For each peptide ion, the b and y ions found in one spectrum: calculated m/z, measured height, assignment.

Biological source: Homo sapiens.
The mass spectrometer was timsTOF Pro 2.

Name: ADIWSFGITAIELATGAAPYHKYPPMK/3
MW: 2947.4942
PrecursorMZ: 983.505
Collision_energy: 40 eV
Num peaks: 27
300.155 21 b3
472.259 30 y4
486.235 20 b4
573.267 21 b5
580.800 35 y9++
720.335 27 b6
777.357 29 b7
822.932 37 y15++
887.453 44 y16++
890.441 27 b8
943.995 24 y17++
979.514 23 y18++
991.488 21 b9
1030.038 24 y19++
1062.526 5 b10
1063.539 39 y8
1086.580 62 y20++
1093.549 22 b21++
1115.090 27 y21++
1157.597 24 b22++
1160.592 14 y9
1175.609 34 b11
1188.625 9 y22++
1231.629 6 y10
1232.141 100 y23++
1302.666 3 y11
1325.180 33 y24++

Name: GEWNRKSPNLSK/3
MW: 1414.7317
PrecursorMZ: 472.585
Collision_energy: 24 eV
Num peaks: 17
323.182 51 y6++
386.198 57 b6++
429.714 42 b7++
461.272 21 y4
465.280 50 y8++
522.301 53 y9++
535.262 58 b9++
558.325 38 y5
591.804 31 b10++
615.341 100 y10++
635.320 30 b11++
643.295 38 b5
771.390 11 b6
773.452 30 y7
858.422 22 b7
929.553 8 y8
955.474 11 b8

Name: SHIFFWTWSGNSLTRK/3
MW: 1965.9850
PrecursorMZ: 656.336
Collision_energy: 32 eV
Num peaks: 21
303.214 56 y2
338.182 48 b3
359.714 7 y6++
431.741 29 y8++
485.251 44 b4
517.346 42 y4
524.780 82 y9++
604.378 86 y5
632.319 82 b5
718.421 54 y6
725.831 90 b12++
741.878 82 y12++
775.442 82 y7
815.412 60 y13++
818.398 53 b6
832.896 100 b14++
862.474 68 y8
871.954 94 y14++
910.947 98 b15++
919.446 82 b7
1048.553 58 y9

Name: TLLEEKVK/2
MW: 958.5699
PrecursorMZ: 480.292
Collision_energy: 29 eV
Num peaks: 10
215.139 36 b2
246.181 15 y2
328.223 13 b3
374.276 2 y3
503.319 26 y4
586.308 8 b5
632.361 59 y5
714.403 11 b6
745.445 100 y6
858.529 23 y7

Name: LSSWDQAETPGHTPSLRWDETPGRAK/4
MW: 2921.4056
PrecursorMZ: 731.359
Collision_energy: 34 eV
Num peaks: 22
288.155 30 b3
474.235 35 b4
528.325 34 y5
589.262 73 b5
629.373 33 y6
705.818 31 b13++
717.320 33 b6
756.900 100 y13++
758.416 24 y7
788.357 17 b7
807.423 43 y14++
873.442 41 y8
917.400 28 b8
952.990 71 y17++
1003.514 38 y18++
1018.448 35 b9
1059.522 16 y9
1068.035 31 y19++
1103.554 62 y20++
1167.583 30 y21++
1225.096 34 y22++
1361.652 13 y24++